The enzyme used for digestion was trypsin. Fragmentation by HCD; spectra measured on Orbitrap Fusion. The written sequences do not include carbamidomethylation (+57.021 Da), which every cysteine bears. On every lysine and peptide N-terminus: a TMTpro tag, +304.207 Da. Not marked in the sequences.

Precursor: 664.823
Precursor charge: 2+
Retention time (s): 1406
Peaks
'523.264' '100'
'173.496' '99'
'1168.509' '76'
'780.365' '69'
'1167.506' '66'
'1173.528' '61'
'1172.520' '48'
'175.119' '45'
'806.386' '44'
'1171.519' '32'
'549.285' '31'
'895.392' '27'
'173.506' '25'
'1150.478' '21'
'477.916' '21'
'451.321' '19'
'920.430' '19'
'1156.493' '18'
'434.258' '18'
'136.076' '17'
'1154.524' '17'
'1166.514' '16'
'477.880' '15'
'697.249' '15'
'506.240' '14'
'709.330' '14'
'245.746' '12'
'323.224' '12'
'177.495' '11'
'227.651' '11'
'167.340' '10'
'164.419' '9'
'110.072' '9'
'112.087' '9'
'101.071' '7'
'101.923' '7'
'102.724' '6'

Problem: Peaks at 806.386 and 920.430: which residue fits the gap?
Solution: Gap: 114.044 | Match: asparagine (N) | Residue mass: 114.043

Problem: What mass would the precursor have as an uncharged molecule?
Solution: By the relation M = (m/z − 1.00728) × 2, M is 1327.631 Da.

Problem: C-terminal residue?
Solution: Residue: arginine (R).

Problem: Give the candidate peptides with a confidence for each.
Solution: EDAAN(+0.98)NYAR
Match confidence: firm
Alternatives: none found

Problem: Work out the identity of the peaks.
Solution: imm R-NH3 (112.09), imm Y (136.08), y1 (175.12), b1 (434.26), y4-NH3 (506.24), y4 (523.26), b2 (549.29), y6 (709.33), y7 (780.37), b5 (806.39), y8 (895.39), b6 (920.43), b8 (1154.52)

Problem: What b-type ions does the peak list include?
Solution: b1, b2, b5, b6 and b8.

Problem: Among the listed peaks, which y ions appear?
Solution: y1, y4, y6, y7 and y8.